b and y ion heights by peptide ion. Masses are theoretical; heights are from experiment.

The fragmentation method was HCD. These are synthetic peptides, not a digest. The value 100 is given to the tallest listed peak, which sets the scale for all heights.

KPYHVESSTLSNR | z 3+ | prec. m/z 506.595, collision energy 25
175.119 4 y1
226.155 4 b2
245.143 9 y4^2+
263.642 8 b4^2+
289.162 8 y2
295.666 11 y5^2+
313.176 18 b5^2+
339.182 5 y6^2+
376.194 99 y3
377.698 98 b6^2+
382.698 4 y7^2+
389.218 2 b3
421.214 37 b7^2+
447.220 11 y8^2+
464.730 21 b8^2+
489.278 79 y4
496.754 8 y9^2+
515.254 29 b9^2+
526.277 52 b4
565.283 21 y10^2+
571.796 15 b10^2+
590.326 54 y5
615.312 3 b11^2+
625.346 13 b5
646.815 12 y11^2+
677.358 32 y6
695.341 100 y12^2+
754.388 9 b6
764.390 73 y7
841.420 6 b7
893.432 30 y8
928.452 6 b8
992.501 5 y9
1029.500 7 b9

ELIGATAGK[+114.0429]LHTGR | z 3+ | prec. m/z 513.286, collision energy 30
175.119 3 y1
232.140 6 y2
243.134 26 b2
333.188 13 y3
356.218 2 b3
413.239 5 b4
441.749 18 y7^2+
470.247 17 y4
477.267 24 y8^2+
478.264 1 b9^2+
527.791 42 y9^2+
534.806 5 b10^2+
563.310 22 y10^2+
583.331 25 y5
585.324 2 b6
591.821 100 y11^2+
648.363 33 y12^2+
656.361 1 b7
713.383 3 b8
825.469 3 y6
882.490 14 y7
953.528 6 y8
1054.575 2 y9

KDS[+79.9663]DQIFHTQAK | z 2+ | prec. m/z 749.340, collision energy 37
147.113 46 y1
218.150 74 y2
244.129 66 b2
346.208 20 y3
447.256 100 y4
584.315 64 y5
731.383 72 y6
844.468 23 y7
914.366 21 b7
1087.553 18 y9

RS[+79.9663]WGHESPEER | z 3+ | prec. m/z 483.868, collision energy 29
175.119 35 y1
265.632 17 y4^2+
304.162 44 y2
324.107 8 b2
352.637 45 b5^2+
417.158 30 b6^2+
433.204 10 y3
442.199 12 y7^2+
460.674 15 b7^2+
530.257 80 y4
567.208 15 b4
617.289 100 y5
704.266 9 b5
746.332 65 y6
883.390 3 y7

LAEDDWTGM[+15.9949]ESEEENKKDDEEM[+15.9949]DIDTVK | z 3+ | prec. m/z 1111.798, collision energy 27
147.113 38 y1
185.128 75 b2
314.171 25 b3
347.229 50 y3
429.198 38 b4
462.256 12 y4
544.225 50 b5
575.340 38 y5
727.322 25 y12^2+
730.304 25 b6
831.352 12 b7
848.391 25 y14^2+
912.912 12 y15^2+
966.445 12 y8
977.433 25 y16^2+
1041.955 12 y17^2+
1062.439 25 b18^2+
1085.471 50 y18^2+
1095.487 25 y9
1119.953 25 b19^2+
1149.992 38 y19^2+
1210.514 12 y10
1223.510 12 y20^2+
1252.020 100 y21^2+
1302.544 100 y22^2+
1325.541 12 y11
1380.026 12 b23^2+
1380.526 25 b12
1395.584 50 y23^2+
1453.097 25 y24^2+
1510.611 25 y25^2+
1575.132 12 y26^2+

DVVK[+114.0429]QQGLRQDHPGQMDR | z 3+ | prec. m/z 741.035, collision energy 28
175.119 17 y1
215.103 35 b2
314.171 11 b3
352.163 14 y6^2+
420.693 15 y7^2+
620.286 20 y10^2+
703.319 62 y6
705.339 36 y12^2+
759.892 47 b12^2+
769.368 29 y13^2+
833.397 70 y14^2+
840.378 23 y7
954.466 100 y15^2+
1004.000 42 y16^2+
1023.992 39 b17^2+

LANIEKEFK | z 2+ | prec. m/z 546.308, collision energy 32
147.113 28 y1
185.128 64 b2
294.181 57 y2
299.171 52 b3
397.226 9 y6^2+
412.255 5 b4
423.224 18 y3
454.248 56 y7^2+
489.766 75 y8^2+
541.298 5 b5
551.319 33 y4
680.361 78 y5
793.445 46 y6
798.436 23 b7
907.488 100 y7
945.504 6 b8
978.525 44 y8

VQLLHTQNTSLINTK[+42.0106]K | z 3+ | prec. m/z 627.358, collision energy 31
147.113 11 y1
228.134 95 b2
317.218 37 y2
323.200 4 y5^2+
341.218 19 b3
379.742 1 y6^2+
410.737 4 b7^2+
418.266 36 y3
454.302 1 b4
467.759 10 b8^2+
518.283 10 b9^2+
532.309 100 y4
561.799 3 b10^2+
591.361 10 b5
645.393 100 y5
692.409 7 b6
713.886 37 y12^2+
758.477 59 y6
770.428 12 y13^2+
820.468 13 b7
826.970 50 y14^2+
845.509 64 y7
890.999 9 y15^2+
934.510 16 b8
946.557 15 y8
1035.558 4 b9
1060.600 16 y9
1122.590 8 b10
1188.658 6 y10
1235.674 6 b11
1289.706 15 y11

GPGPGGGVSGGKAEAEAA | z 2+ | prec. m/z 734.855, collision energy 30
155.081 54 b2
161.092 35 y2
212.103 39 b3
309.156 16 b4
361.172 10 y4
366.177 45 b5
423.199 30 b6
480.220 18 b7
554.773 46 b14^2+
579.289 62 b8
590.291 32 b15^2+
629.307 94 y15^2+
654.813 93 b16^2+
657.818 34 y16^2+
666.321 34 b9
690.331 100 b17^2+
706.344 44 y17^2+
723.342 13 b10
746.368 7 y8
780.363 17 b11
803.389 26 y9
890.421 53 y10
908.458 18 b12
979.496 9 b13
989.490 11 y11
1046.511 20 y12
1103.533 18 y13
1108.538 33 b14
1160.554 16 y14
1179.575 9 b15
1257.607 10 y15
1308.618 9 b16
1314.628 35 y16

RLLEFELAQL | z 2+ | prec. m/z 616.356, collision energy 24
132.102 6 y1
260.160 37 y2
331.198 13 y3
383.277 4 b3
394.719 10 b6^2+
444.282 5 y4
451.261 50 b7^2+
486.779 71 b8^2+
512.319 9 b4
550.809 18 b9^2+
573.324 2 y5
659.388 10 b5
720.393 2 y6
788.430 60 b6
901.514 90 b7
972.551 100 b8
1100.610 21 b9

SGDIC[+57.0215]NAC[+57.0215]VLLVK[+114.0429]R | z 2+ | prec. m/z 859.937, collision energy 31
145.061 3 b2
175.119 27 y1
260.088 75 b3
373.172 18 b4
417.257 42 y2
516.325 46 y3
533.202 10 b5
629.409 44 y4
647.245 5 b6
673.855 9 y10^2+
718.282 24 b7
730.397 4 y11^2+
742.493 62 y5
841.562 41 y6
878.313 4 b8
977.382 5 b9
1001.592 100 y7
1072.630 63 y8
1090.466 5 b10
1186.672 75 y9
1203.550 3 b11
1346.703 61 y10